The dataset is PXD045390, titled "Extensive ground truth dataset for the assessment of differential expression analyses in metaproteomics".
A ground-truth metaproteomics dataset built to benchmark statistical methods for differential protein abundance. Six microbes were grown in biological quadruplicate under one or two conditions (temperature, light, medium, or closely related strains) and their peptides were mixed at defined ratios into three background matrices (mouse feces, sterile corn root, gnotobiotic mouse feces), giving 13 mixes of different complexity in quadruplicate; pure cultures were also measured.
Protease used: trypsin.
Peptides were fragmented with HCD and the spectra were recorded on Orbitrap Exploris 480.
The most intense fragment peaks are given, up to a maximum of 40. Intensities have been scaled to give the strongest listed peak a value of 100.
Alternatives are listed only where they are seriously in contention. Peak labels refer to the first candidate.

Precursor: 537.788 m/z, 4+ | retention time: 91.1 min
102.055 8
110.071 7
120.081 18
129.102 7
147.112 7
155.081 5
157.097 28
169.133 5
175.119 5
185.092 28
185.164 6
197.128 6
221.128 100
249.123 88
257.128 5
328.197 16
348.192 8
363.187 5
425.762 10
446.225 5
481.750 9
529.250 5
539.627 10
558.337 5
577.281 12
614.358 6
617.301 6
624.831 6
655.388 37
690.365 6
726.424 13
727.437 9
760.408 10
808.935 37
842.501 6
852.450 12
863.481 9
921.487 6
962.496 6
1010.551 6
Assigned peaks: 175.119 is y1 +R, 558.337 is y6, 655.388 is y7 +P, 328.197 is y7(2+), 726.424 is y8 +A, 863.481 is y9 +H, 1010.551 is y10 +F, 624.831 is y12(2+) +TH, 760.408 is y15(2+) +GTI, 808.935 is y16(2+) +P, 539.627 is y16(3+), 852.450 is y17(2+) +S, 249.123 is b2 +TF, 348.192 is b3 +V, 221.128 is a2, 129.102 is int(GV-CO), 155.081 is int(PG), 157.097 is int(GV), 169.133 is int(VP-CO), 185.092 is int(PS), 197.128 is int(VP), 110.071 is imm H, 120.081 is imm F
Candidate: TFVPSPGTITHFHAPGGLGVR
ID confidence: secure
Alternative assignments: n/a
Modified residues: none
Backbone bonds with an ion: 12 of 20
Neutral mass: 2147.123 Da
Residues the ladder does not order: T1-F2, G7-I9, T10-H11, G16-V20